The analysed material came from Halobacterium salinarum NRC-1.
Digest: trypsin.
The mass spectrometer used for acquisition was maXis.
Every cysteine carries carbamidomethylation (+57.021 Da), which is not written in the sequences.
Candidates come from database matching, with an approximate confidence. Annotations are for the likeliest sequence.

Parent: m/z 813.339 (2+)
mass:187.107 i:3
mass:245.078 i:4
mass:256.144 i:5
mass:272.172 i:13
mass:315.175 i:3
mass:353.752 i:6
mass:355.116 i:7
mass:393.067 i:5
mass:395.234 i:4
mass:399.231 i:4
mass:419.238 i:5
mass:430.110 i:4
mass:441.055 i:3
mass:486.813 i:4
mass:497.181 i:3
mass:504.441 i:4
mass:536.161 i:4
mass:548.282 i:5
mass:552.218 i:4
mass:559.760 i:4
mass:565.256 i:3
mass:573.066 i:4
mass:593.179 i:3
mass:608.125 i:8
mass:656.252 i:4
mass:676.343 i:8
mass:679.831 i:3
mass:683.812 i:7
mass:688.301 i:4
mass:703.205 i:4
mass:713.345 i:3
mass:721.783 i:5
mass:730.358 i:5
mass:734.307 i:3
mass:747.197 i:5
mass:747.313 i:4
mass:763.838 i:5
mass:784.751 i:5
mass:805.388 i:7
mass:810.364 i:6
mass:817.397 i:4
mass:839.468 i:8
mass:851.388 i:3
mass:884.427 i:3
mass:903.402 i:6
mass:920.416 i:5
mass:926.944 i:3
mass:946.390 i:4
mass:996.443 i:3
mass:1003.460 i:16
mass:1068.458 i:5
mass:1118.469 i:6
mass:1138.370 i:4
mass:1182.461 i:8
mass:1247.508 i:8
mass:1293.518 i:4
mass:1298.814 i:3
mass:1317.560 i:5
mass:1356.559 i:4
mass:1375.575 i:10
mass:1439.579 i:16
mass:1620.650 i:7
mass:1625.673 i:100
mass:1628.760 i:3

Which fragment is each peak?
- 187.107: b2
- 272.172: y2
- 419.238: y3
- 548.282: y4
- 656.252: y10^2
- 676.343: y5
- 805.388: y6
- 903.402: y7-NH3
- 920.416: y7
- 1118.469: y9-CH4SO
- 1182.461: y9
- 1293.518: y10-H2O
- 1375.575: y12-CH4SO
- 1439.579: y12
- 1625.673: precursor

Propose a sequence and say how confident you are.
SVGAEDM[Oxidation]DEQEFPR 0.99

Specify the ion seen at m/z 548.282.
The signal at m/z 548.282 is annotated y4: the last 4 residues (EFPR), charge 1+.

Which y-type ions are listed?
y2, y3, y4, y5, y6, y7, y9, y10 and y12.